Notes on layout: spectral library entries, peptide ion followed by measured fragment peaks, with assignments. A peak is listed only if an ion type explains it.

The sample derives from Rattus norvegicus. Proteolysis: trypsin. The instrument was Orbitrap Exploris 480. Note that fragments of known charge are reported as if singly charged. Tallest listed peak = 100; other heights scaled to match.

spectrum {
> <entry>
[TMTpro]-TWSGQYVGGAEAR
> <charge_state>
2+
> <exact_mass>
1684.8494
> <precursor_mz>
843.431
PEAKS
1685.851 100 "prec", 246.155 23 "y2", 175.119 19 "y1", 1094.520 16 "y11",
1280.595 15 "y12", 406.261 11 "b1", 864.450 11 "b5", 1007.484 8 "y10",
1027.509 7 "b6", 560.276 6 "y6", 136.075 6 "imm. Y", 1126.581 5 "b7",
822.411 5 "y8", 679.371 5 "b3", 592.341 5 "b2", 305.214 4 "whole tag",
834.918 4 "prec-17(2+)", 999.521 4 "a6", 543.251 4 "y6-17", 659.345 4 "y7",
158.092 3 "y1-17", 229.129 3 "y2-17", 378.266 3 "a1", 651.374 2 "a3",
950.463 2 "y9"
}
Assignment confidence: 99%

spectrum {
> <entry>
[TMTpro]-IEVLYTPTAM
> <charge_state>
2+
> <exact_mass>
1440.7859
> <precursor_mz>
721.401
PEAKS
759.492 100 "b4", 646.408 87 "b3", 136.075 56 "imm. Y", 181.097 35 "int TP-18",
547.340 33 "b2", 418.298 29 "b1", 171.112 26 "int TP-28", 199.107 26 "int TP",
419.195 24 "y4", 150.058 13 "y1", 922.556 13 "b5", 173.092 8 "int TA"
}
Assignment confidence: 99%

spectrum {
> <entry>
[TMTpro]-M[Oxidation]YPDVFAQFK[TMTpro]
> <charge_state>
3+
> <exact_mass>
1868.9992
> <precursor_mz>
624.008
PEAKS
120.080 100 "imm. F", 827.391 67 "b4", 926.457 59 "b5", 451.319 57 "y1",
598.387 50 "y2", 615.311 41 "b2", 452.248 21 "b1", 213.086 18 "int PD",
136.075 14 "imm. Y", 709.418 13 "y3-17", 763.392 11 "b4-64", 797.480 11 "y4",
726.445 10 "y3", 587.318 8 "a2", 551.314 5 "b2-64", 862.463 5 "b5-64",
898.466 5 "a5", 200.102 4 "int AQ", 312.155 4 "int PDV"
}
Assignment confidence: 99%

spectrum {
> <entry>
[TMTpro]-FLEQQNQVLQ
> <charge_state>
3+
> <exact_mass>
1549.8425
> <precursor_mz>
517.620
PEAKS
452.281 100 "b1", 147.076 97 "y1", 565.362 91 "b2", 694.407 69 "b3",
822.465 27 "b4", 243.108 27 "int QN", 240.097 22 "int EQ-18", 424.286 18 "a1",
260.160 14 "y2", 305.213 13 "whole tag", 666.416 13 "a3", 371.166 9 "int QQN",
950.523 9 "b5", 342.176 9 "int NQV", 537.370 7 "a2", 1192.625 6 "b7",
243.133 5 "y2-17", 1064.564 5 "b6", 120.080 5 "imm. F", 804.455 4 "b4-18",
258.107 4 "int EQ", 257.123 3 "int QQ", 794.470 3 "a4"
}
Assignment confidence: 99%